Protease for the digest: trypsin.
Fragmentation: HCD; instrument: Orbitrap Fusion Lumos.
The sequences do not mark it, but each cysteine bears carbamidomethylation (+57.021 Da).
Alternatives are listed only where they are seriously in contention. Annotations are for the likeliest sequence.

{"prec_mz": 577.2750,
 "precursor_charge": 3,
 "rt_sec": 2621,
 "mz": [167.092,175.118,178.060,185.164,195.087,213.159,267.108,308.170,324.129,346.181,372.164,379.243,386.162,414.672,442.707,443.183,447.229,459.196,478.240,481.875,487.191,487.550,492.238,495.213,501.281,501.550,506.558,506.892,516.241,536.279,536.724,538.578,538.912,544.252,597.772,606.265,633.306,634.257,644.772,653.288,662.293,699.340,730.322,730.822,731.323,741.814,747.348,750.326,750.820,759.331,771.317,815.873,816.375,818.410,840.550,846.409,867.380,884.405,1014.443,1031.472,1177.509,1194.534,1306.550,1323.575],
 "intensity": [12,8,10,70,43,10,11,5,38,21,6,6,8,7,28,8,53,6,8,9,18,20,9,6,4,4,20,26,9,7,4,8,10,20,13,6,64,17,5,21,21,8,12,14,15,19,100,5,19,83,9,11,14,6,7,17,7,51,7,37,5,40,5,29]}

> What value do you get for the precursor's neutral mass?
Mass (neutral) 1728.803 Da, computed as (m/z − 1.00728) × 3.

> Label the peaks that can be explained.
int. GH-CO at 167.092, y1 at 175.118, a2 at 185.164, int. GH at 195.087, b2 at 213.159, int. HE at 267.108, int. IGH at 308.170, int. GHE at 324.129, y3 at 346.181, y7++ at 442.707, y4 at 447.229, int. NWTG at 459.196, int. GHEY at 487.191, y11+++ at 487.550, b8++ at 492.238, y12+++ at 506.558, y12+++ isotope at 506.892, y8++ at 516.241, b5 at 536.279, y13+++ at 544.252, y9++ at 597.772, y5 at 633.306, y10-H2O++ at 653.288, y10++ at 662.293, b6 at 699.340, y6-NH3 at 730.322, y11++ at 730.822, y11++ isotope at 731.323, y6 at 747.348, y12-H2O++ at 750.326, y12-NH3++ at 750.820, y12++ at 759.331, y13++ at 815.873, y13++ isotope at 816.375, a7 at 818.410, b7 at 846.409, y7-NH3 at 867.380, y7 at 884.405, y8-NH3 at 1014.443, y8 at 1031.472, y9-NH3 at 1177.509, y9 at 1194.534, y10-NH3 at 1306.550, y10 at 1323.575

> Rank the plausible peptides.
VIGHEYFHNWTGNR (99%)